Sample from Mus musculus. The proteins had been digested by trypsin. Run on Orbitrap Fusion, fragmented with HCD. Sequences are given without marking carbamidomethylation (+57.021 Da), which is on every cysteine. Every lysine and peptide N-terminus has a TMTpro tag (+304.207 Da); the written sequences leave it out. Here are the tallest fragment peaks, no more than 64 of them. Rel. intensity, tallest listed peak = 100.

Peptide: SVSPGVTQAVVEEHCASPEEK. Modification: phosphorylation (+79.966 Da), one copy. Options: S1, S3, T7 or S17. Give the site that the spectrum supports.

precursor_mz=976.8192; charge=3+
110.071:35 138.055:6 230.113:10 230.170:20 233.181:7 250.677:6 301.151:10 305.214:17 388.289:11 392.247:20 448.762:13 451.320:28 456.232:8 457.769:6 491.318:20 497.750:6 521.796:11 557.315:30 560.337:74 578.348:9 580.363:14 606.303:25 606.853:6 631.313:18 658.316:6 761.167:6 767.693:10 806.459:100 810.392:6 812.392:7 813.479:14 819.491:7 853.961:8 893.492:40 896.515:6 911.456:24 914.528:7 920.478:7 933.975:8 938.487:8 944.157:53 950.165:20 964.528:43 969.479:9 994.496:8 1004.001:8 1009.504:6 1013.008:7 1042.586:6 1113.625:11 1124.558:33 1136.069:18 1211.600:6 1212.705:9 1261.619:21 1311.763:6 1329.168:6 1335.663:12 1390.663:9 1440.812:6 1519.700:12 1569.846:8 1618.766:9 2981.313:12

b1 at 392.247 and b2 at 491.318 can be matched with the modification on S3, but not with it on S1. Putting the modification on S3 matches b5 at 812.392, b6 at 911.456 and y18++ at 1136.069; putting it on T7 does not. When tested against y5 at 893.492, y6 at 964.528 and y7 at 1124.558, the placement at S3 holds and the placement at S17 does not. Site: S3. Peptide: SVS[+79.9663]PGVTQAVVEEHCASPEEK.

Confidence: 99%
Assignments: imm H 110.071, int TQ 230.113, int TQA 301.151, cleaved tag 305.214, b1 392.247, y1 451.320, b2 491.318, b3-H3PO4 560.337, y2 580.363, y8++ 631.313, b3 658.316, y4 806.459, b5 812.392, b6-H3PO4 813.479, b14-H3PO4++ 853.961, y5 893.492, b6 911.456, b7-H3PO4 914.528, b15-H3PO4++ 933.975, precursor-H3PO4+++ 944.157, y6 964.528, b7-H2O 994.496, y15++ 1009.504, b17-H3PO4++ 1013.008, b8-H3PO4 1042.586, b9-H3PO4 1113.625, y7 1124.558, y18++ 1136.069, b9 1211.600, y8 1261.619, b11-H3PO4 1311.763, y9 1390.663, b12-H3PO4 1440.812, y10 1519.700, b13-H3PO4 1569.846, y11 1618.766